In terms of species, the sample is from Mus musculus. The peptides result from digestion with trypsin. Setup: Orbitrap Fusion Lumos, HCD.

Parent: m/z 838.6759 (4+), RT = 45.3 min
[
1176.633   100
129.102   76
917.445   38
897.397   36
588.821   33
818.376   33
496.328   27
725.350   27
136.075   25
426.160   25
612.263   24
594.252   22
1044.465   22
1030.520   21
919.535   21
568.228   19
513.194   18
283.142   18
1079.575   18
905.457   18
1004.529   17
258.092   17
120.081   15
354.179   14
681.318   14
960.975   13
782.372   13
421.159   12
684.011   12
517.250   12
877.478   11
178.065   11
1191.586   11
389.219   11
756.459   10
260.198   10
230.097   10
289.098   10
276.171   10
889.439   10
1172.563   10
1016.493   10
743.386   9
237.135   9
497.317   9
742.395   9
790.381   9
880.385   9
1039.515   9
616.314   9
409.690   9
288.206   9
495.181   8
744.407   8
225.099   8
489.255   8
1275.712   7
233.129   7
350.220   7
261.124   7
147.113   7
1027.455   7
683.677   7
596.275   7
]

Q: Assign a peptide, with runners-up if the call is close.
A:
- C(+57.02)QHSVLGDFKPYKPGQAYVPC(+57.02)YFIHVLK: high, 99%

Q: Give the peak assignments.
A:
147.113 → y1
260.198 → y2
496.328 → y4
919.535 → y7
1079.575 → y8
1176.633 → y9
588.821 → y9^2+
1275.712 → y10
289.098 → b2
426.160 → b3
513.194 → b4
612.263 → b5
725.350 → b6
782.372 → b7
897.397 → b8
1044.465 → b9
1172.563 → b10
129.102 → y1-H2O
495.181 → b4-H2O
594.252 → b5-H2O
880.385 → b8-NH3
1027.455 → b9-NH3
225.099 → int(HS)
230.097 → int(PC(+57.02)-CO)
233.129 → int(PY-CO)
237.135 → int(HV)
258.092 → int(PC(+57.02))
261.124 → int(PY)
276.171 → int(FK)
283.142 → int(PGQ)
350.220 → int(IHV)
354.179 → int(PGQA)
421.159 → int(PC(+57.02)Y)
568.228 → int(PC(+57.02)YF)
616.314 → int(PGQAYV)
681.318 → int(PC(+57.02)YFI)
818.376 → int(PC(+57.02)YFIH)
120.081 → F immonium
136.075 → Y immonium

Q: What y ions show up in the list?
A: y1, y2, y4, y7, y8, y9 and y10.